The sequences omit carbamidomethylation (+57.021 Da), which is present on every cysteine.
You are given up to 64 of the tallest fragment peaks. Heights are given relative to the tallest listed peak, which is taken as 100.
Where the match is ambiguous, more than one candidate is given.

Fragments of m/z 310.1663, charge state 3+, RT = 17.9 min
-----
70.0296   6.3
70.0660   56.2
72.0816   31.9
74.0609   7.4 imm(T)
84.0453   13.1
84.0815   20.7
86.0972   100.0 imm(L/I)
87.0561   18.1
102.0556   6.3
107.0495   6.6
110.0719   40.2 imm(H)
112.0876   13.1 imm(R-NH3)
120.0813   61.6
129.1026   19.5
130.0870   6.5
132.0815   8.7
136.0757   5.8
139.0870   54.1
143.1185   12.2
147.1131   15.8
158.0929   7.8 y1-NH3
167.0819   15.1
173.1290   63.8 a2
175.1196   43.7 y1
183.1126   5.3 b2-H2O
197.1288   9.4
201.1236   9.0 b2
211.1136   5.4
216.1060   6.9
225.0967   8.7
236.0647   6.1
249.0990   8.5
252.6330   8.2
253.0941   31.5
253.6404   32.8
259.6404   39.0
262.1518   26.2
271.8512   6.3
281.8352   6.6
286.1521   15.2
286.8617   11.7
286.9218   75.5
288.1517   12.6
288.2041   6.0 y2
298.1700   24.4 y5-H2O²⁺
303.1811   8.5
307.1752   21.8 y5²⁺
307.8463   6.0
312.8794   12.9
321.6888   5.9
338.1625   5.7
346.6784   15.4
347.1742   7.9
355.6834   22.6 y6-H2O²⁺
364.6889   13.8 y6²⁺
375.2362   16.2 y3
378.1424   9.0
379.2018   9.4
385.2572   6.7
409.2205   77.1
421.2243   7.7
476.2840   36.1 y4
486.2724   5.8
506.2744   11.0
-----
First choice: SLDHTSIR (almost certain, 99%)
Calculated mass: 927.4774 Da | Share of listed intensity explained: 33% | Bond coverage: 6 of 7 | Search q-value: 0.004 | Measured neutral mass: 927.477 Da | Residues the ladder does not order: S1-L2

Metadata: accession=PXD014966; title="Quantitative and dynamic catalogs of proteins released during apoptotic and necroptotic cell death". The sample originates from Homo sapiens. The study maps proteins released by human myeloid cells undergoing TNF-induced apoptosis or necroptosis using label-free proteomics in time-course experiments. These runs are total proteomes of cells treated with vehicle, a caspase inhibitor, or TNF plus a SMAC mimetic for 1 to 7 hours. Sample details: time: 3 h; method: label-free. Protease: trypsin. Fragmentation by HCD.